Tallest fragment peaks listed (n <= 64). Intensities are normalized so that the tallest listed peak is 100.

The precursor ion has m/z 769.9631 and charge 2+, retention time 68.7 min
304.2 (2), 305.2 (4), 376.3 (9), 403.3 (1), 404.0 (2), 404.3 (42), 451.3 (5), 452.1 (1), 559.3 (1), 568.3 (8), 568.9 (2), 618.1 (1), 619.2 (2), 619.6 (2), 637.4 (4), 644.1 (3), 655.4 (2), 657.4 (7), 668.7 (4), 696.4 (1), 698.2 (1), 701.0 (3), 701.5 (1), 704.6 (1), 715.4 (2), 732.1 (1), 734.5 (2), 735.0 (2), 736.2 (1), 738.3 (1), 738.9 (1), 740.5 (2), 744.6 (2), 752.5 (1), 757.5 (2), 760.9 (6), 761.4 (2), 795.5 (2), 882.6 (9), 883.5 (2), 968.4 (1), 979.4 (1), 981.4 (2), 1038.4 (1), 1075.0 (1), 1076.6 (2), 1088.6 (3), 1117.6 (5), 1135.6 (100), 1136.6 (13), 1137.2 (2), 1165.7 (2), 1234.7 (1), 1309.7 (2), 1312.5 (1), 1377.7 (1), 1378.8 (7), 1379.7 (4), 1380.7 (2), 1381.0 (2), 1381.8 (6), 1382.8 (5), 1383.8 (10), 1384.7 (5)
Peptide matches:
#1 [TMTpro]-VPGVSGTWK[TMTpro] - 0.99
Mods: a TMTpro tag on the N-terminus and a TMTpro tag on K9
Theoretical neutral mass: 1537.9114 Da
Error: +0.2 ppm
Matched intensity: 66%
Backbone bonds with an ion: 4 of 8
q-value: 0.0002
Order taken from the database: P2-V4, S5-T7
Labelled peaks: 376.3 = a1, 404.3 = b1, 451.3 = y1, 452.1 = y1 iso1, 568.3 = y8++, 637.4 = y2, 657.4 = b4, 760.9 = p-H2O++, 882.6 = y5, 883.5 = y5 iso1, 1088.6 = b8, 1117.6 = y8-H2O, 1135.6 = y8, 1136.6 = y8 iso1

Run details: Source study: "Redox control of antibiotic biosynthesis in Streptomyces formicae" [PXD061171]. Sample source (organism): Streptomyces formicae. Recorded for this sample: material: whole-cell biomass; medium: SFM agar; time: 5 days growth. Digest: trypsin. How were the spectra acquired? On Orbitrap Eclipse, using CID. Fragment masses are of low resolution, good to about 0.5 m/z.